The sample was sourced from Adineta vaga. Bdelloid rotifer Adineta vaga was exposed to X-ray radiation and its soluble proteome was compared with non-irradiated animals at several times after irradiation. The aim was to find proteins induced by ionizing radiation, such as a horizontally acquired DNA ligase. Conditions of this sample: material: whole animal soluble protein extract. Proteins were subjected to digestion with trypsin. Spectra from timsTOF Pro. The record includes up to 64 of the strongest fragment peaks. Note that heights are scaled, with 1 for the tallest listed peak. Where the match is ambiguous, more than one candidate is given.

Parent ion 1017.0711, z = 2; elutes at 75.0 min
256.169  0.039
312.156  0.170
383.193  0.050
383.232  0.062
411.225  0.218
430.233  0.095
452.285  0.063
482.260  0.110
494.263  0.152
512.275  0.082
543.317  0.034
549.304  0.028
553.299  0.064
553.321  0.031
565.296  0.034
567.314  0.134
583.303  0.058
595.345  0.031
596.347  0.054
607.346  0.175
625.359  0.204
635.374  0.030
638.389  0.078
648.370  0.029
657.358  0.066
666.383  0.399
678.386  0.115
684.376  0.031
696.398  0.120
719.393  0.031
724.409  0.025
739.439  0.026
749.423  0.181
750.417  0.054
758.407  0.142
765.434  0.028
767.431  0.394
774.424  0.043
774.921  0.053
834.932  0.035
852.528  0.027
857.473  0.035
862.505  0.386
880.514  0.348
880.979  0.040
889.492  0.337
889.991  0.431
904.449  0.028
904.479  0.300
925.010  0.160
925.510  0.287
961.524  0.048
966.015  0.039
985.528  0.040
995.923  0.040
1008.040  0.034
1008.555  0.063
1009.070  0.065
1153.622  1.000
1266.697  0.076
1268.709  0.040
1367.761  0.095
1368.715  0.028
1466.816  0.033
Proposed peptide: AIAPVDVTIPAQVTNLGPEK, probability 99%
Precursor mass error: +3.5 ppm | Termini: one end was not made by the enzyme
Identified fragments:
430.233 y4
543.317 y5
657.358 y6
758.407 y7
857.473 y8
985.528 y9
1153.622 y11
1266.697 y12
1367.761 y13
684.376 y13(2+)
1466.816 y14
889.492 y17(2+)
925.010 y18(2+)
256.169 b3
452.285 b5
567.314 b6
666.383 b7
767.431 b8
880.514 b9
880.979 y17-NH3(2+)
549.304 b6-H2O
648.370 b7-H2O
749.423 b8-H2O
862.505 b9-H2O
638.389 a7
739.439 a8
1008.555 p-NH3(2+)
312.156 int. PVD
383.193 int. APVD
383.232 int. TIPA
411.225 int. PVDV
512.275 int. PVDVT
625.359 int. PVDVTI
889.991 y17(2+) isotope
925.510 y18(2+) isotope